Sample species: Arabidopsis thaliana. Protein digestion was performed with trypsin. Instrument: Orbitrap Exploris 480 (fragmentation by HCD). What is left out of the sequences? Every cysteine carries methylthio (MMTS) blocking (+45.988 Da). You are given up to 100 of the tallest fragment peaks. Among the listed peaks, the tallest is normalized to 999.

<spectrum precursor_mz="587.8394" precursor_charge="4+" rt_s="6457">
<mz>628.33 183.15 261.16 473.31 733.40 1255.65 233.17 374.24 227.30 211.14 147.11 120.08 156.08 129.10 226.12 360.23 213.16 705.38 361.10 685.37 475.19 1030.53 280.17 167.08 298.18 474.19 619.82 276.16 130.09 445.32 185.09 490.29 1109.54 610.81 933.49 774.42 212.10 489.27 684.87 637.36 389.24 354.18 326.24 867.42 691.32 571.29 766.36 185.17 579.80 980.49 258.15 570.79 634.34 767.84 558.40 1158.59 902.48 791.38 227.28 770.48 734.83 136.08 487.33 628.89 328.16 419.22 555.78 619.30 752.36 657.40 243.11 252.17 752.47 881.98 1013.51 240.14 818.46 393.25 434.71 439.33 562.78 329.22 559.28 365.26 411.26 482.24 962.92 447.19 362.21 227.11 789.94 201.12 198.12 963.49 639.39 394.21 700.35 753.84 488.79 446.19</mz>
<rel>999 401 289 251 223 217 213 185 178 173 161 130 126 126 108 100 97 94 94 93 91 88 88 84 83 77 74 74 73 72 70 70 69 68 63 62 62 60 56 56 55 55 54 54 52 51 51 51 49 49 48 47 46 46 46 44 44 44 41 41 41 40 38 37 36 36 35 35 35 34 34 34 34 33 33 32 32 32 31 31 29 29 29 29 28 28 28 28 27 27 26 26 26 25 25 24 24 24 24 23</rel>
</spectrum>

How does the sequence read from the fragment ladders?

Neutral precursor mass: 2347.328 Da, from m/z 587.8394 at charge 4+.

y-ion series, C-terminus onward, starting at 19.018 (water plus a proton):
y1 147.11: +128.09 = K
y2 276.16: +129.05 = E
y3 389.24: +113.08 = L/I
y4 490.29: +101.05 = T
y5 637.36: +147.07 = F
y6 774.42: +137.06 = H
y7 902.48: +128.06 = Q
y8 1030.53: +128.05 = Q
y9 1158.59: +128.06 = Q
y10 1255.65: +97.06 = P
From the final y ion to the whole peptide (MH+): 1092.69 = residues left unassigned

b ions in order from the N-terminus, measured from a proton (1.007):
b2 261.16: +260.15 = a gap that fits F + L/I (order open)
b3 374.24: +113.08 = L/I
b4 473.31: +99.07 = V
b? 770.48: +297.17 = residues left unassigned

Across the two ladders, b 770.48 to the complement of y 1255.65: 323.21 = residues left unassigned

From these steps alone: {260.15}LV{297.17}{323.21}PQQQHFTLEK. L = Leu or Ile.

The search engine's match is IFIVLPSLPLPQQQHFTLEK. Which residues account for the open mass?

IF accounts for the 260.15 gap (calc. 260.152).
LPS accounts for the 297.17 gap (calc. 297.169).
LPL accounts for the 323.21 gap (calc. 323.221).
Its calculated mass is 2347.330 Da, and the precursor gives 2347.328.

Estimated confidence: 0.99
Ions assigned:
y1	147.11
y2	276.16
y3	389.24
y4	490.29
y5	637.36
y6	774.42
y7	902.48
y8	1030.53
y9	1158.59
y9++	579.80
y10	1255.65
y10++	628.33
y10+++	419.22
y11++	684.87
y12++	733.40
y12+++	489.27
y13++	789.94
y15++	881.98
b2	261.16
b3	374.24
b4	473.31
b7	770.48
y1-H2O	129.10
y1-NH3	130.09
y2-H2O	258.15
y8-NH3	1013.51
y9-H2O++	570.79
y9-NH3++	571.29
y10-NH3++	619.82
b7-H2O	752.47
a2	233.17
a4	445.32
PS-H2O internal	167.08
LP-CO internal	183.15
PS internal	185.09
IV-CO internal	185.17
PQ-CO internal	198.12
SL internal	201.12
LP internal	211.14
IV internal	213.16
PQ internal	226.12
LPS-H2O internal	280.17
LPS internal	298.18
IVL internal	326.24
PQQ internal	354.18
FIV internal	360.23
FTL internal	362.21
LPSL internal	411.26
PQQQ internal	482.24
PQQQH internal	619.30
PQQQHF internal	766.36
imm F	120.08
y11++ M+1	685.37